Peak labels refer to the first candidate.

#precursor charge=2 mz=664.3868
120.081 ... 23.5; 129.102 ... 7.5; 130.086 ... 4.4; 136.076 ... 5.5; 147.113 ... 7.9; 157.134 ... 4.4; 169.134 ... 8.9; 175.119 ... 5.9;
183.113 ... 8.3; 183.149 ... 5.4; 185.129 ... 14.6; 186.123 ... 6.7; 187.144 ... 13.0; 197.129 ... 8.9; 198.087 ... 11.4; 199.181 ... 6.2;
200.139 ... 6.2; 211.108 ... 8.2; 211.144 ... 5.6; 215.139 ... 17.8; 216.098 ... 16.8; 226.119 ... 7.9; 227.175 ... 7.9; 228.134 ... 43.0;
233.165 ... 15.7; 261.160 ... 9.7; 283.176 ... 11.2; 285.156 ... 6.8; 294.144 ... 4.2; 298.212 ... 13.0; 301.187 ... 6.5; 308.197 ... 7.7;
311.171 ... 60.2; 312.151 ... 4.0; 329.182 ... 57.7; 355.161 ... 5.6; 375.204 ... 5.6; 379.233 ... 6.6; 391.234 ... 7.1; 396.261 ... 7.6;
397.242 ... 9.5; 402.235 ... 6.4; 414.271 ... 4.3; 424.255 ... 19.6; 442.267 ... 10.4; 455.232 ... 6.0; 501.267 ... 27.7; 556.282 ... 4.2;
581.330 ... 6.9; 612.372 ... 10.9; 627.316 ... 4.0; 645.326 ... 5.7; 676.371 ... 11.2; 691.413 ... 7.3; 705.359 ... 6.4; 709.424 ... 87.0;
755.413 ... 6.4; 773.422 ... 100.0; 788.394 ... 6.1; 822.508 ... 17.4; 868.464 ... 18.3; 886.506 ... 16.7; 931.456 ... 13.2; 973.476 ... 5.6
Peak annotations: y7 (773.422), y7-CH4SO (709.424), b3-H2O (311.171), b3 (329.182), b2 (228.134), b4-H2O (424.255), internal TI (215.139), y8-CH4SO (822.508), internal NT (216.098), y8 (886.506), internal TI-CO (187.144), internal NT-H2O (198.087), y6 (676.371), y6-CH4SO (612.372), b4 (442.267), internal TI-H2O (197.129), b2-NH3 (211.108), y1 (147.113), internal IL (227.175), internal LPP (308.197), y1-H2O (129.102), a3 (301.187), y4-CH4SO (402.235), y7-H2O (755.413), a2 (200.139), internal IL-CO (199.181), internal PPIM(ox) (455.232), internal LP (211.144), internal LP-CO (183.149), y1-NH3 (130.086), a4 (414.271), internal PPIM(ox)T (556.282), internal PPIM(ox)TA (627.316)
First choice: INTILPPIM(ox)TAK
Posterior probability: 99%
Elemental formula: C60H106N14O17S; Calculated monoisotopic mass: 1326.7581 Da; Precursor error: +0.7 ppm; Matched intensity: 68%; Cleavages seen: 6 of 11; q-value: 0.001; Measured neutral mass: 1326.759 Da; Order taken from the database: I1-N2, P7-A11

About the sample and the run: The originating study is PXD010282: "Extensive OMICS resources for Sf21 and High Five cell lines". Organisms in this study: Spodoptera frugiperda and Trichoplusia ni. Recorded for this sample: strain: Sf21; material: cells; extract: tryptic peptides, high pH reversed-phase prefractionated; method: MaxQuant Andromeda peak list, HCD FTMS. The protease here was trypsin. Where isotope peaks gave a fragment's charge, it was converted to its singly charged m/z.